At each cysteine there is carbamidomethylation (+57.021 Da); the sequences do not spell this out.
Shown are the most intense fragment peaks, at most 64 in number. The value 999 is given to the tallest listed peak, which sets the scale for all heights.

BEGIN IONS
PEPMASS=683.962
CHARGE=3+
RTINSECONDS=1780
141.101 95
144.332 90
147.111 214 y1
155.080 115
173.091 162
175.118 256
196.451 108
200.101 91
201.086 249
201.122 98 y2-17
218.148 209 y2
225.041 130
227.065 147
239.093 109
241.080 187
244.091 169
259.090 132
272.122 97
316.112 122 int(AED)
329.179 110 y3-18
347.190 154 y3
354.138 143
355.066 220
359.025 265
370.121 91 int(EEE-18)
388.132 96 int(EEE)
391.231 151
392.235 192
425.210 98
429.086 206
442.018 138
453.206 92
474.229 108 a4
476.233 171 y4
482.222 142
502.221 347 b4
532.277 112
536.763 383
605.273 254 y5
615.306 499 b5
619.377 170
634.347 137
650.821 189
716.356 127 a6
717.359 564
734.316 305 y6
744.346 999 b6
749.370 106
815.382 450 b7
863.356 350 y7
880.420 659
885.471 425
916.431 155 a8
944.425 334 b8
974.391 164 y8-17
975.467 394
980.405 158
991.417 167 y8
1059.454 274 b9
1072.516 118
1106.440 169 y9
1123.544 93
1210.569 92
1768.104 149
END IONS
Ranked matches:
1. SREELEAEDQEEEEEAK | almost certain
Calculated monoisotopic mass: 2048.8658 Da; Bonds covered: 13 of 16; Protein match: UTP3 small subunit processome component (utp3, A0A671WC09); Residues: 133-149; Precursor neutral mass: 2048.864 Da; Order taken from the database: S1-E4

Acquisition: Organism: Sparus aurata. Conditions of this sample: material: skin mucus; treatment: hypoxia. The enzyme used for digestion was trypsin. Measured on Q Exactive.